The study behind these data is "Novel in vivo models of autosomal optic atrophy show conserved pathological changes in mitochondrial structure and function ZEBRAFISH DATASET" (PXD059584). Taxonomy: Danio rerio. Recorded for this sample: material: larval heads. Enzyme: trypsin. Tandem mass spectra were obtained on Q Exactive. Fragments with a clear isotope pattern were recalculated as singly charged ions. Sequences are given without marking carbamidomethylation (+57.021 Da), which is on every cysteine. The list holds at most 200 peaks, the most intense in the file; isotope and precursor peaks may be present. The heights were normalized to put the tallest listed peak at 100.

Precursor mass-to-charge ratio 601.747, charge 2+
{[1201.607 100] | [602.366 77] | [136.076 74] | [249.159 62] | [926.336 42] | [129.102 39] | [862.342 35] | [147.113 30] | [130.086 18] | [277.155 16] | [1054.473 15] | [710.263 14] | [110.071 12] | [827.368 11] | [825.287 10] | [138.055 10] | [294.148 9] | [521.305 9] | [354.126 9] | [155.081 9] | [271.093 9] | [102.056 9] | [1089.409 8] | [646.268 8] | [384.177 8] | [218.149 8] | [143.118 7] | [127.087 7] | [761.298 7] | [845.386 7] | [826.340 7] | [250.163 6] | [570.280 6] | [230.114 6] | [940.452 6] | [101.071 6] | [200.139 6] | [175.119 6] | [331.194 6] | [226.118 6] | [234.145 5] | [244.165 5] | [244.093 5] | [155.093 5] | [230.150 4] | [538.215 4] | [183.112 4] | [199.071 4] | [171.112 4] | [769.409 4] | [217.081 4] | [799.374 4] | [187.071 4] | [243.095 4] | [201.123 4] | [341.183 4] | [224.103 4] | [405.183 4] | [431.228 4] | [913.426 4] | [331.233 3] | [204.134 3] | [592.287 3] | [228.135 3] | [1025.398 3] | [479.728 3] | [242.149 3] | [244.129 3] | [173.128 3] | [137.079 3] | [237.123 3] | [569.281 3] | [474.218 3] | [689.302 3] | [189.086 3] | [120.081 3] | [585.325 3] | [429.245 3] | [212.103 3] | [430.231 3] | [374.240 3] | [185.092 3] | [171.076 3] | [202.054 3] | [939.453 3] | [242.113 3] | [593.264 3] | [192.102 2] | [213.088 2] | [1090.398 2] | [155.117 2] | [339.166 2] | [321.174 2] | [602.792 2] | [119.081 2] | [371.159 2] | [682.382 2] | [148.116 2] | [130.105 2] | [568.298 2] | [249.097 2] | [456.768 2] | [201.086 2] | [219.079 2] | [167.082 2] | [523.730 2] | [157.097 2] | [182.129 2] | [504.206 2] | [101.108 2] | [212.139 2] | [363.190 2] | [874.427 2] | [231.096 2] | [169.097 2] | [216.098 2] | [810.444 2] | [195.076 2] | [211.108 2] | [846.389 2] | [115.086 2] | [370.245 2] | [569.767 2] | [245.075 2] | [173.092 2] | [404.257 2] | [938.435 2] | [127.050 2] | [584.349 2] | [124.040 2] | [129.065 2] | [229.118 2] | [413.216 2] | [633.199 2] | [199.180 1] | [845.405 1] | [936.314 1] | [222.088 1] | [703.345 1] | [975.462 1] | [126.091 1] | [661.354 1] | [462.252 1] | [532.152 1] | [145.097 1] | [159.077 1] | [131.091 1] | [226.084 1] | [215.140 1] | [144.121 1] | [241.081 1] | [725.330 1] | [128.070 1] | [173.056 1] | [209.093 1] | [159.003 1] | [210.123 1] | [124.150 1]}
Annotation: 136.076 -> immonium Y | 249.159 -> a(2) | 926.336 -> y(8) | 129.102 -> y(1)-H2O | 862.342 -> y(8)-CH4SO | 147.113 -> y(1) | 130.086 -> y(1)-NH3 | 277.155 -> b(2) | 710.263 -> y(6) | 825.287 -> y(7) | 294.148 -> y(2) | 102.056 -> immonium E | 1089.409 -> y(9) | 646.268 -> y(6)-CH4SO | 250.163 -> a(2) iso1 | 230.150 -> y(2)-CH4SO | 538.215 -> y(4) | 405.183 -> y(3)-H2O | 1025.398 -> y(9)-CH4SO | 137.079 -> immonium Y iso1 | 474.218 -> y(4)-CH4SO | 148.116 -> y(1) iso1 | 130.105 -> y(1)-H2O iso1 | 101.108 -> immonium K | 131.091 -> y(1)-NH3 iso1
Possible peptides:
#1 IYTDGDDEM[Oxidation]K [99%]
PTMs: oxidation on M9
Formula: C49H75N11O22S
Protein match: Calcyclin-binding protein (cacybp, Q6NYG2)
Position in protein: 196-205
Protein's organism: Danio rerio
Order not fixed by the main ion series: G5-D6, D7-E8